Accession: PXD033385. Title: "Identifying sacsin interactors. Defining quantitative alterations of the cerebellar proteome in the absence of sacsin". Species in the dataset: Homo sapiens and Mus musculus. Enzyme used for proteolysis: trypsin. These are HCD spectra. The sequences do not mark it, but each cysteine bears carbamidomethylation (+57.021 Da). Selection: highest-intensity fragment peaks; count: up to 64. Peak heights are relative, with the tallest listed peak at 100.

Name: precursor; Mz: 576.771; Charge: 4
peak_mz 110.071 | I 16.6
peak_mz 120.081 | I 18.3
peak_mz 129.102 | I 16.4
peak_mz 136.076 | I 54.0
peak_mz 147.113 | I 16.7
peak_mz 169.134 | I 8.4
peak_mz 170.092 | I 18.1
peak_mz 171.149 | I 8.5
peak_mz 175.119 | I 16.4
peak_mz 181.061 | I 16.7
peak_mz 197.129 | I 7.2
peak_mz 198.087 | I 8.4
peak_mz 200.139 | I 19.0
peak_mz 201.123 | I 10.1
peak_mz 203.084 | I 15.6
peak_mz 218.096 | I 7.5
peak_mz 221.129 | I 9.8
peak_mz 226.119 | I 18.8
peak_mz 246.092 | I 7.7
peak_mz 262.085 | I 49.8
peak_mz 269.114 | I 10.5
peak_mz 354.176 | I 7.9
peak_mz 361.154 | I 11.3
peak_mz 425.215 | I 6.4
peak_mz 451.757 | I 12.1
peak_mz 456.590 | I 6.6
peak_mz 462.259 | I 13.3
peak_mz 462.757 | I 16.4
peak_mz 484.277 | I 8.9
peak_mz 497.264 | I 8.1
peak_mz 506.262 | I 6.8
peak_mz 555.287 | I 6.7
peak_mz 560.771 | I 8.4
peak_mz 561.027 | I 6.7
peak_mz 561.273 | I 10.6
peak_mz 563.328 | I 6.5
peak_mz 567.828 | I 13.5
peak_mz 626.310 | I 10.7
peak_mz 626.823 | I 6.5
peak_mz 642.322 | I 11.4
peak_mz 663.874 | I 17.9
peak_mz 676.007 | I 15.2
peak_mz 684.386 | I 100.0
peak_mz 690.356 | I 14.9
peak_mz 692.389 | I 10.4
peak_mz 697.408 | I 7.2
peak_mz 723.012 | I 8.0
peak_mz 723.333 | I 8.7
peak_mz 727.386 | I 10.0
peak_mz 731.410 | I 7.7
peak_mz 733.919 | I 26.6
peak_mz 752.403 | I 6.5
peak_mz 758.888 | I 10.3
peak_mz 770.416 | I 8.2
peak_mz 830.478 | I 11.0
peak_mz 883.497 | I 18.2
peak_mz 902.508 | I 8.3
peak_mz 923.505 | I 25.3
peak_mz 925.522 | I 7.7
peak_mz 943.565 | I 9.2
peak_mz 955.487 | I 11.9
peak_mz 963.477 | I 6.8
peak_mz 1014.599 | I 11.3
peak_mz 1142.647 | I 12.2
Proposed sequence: M(ox)MTGGFFHKEEFRPSAPYR
Confidence: uncertain, 50%
Not ruled out: MM(ox)TGGFFHKEEFRPSAPYR - uncertain, 50%
Protein match: 4-aminobutyrate aminotransferase, mitochondrial (Abat, P61922)
Location: 359-377
Annotation for the leading candidate: 110.071 is H immonium; 120.081 is F immonium; 136.076 is Y immonium; 175.119 is y1+; 497.264 is y8++; 555.287 is y13+++; 560.771 is parent-CH4SO++++; 561.027 is parent-CH4SO++++ M+1; 561.273 is parent-CH4SO++++ M+2; 626.310 is y10++; 642.322 is y16+++; 676.007 is y17+++; 690.356 is y6+; 758.888 is y12++